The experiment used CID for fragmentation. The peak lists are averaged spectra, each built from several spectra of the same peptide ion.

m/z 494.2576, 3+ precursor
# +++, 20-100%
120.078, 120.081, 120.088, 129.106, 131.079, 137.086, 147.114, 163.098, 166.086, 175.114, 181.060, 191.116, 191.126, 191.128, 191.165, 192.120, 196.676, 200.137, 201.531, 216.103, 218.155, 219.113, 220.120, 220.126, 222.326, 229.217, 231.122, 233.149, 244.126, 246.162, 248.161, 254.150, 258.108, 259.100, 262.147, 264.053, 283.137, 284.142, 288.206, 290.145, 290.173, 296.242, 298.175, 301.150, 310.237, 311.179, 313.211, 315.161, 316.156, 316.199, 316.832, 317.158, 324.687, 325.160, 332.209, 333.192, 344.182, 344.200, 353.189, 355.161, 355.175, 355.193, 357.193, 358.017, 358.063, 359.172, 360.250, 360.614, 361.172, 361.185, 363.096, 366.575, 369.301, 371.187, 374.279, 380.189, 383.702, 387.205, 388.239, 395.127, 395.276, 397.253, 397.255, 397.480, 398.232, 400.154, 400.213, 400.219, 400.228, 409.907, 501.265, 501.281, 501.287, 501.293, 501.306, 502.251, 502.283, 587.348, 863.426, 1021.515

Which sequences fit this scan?
AFAAVSASQFPWAK
Match confidence: confident

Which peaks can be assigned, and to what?
120.081 [F immonium] | 147.114 [y1] | 191.116 [a2] | 200.137 [y2-H2O] | 218.155 [y2] | 219.113 [b2] | 262.147 [a3] | 290.145 [b3] | 316.156 [y5-NH3++] | 324.687 [y5++] | 333.192 [a4] | 361.185 [b4] | 380.189 [y6-NH3++] | 387.205 [y3-NH3] | 501.281 [y4] | 502.251 [y9-H2O++] | 863.426 [y7] | 1021.515 [y9]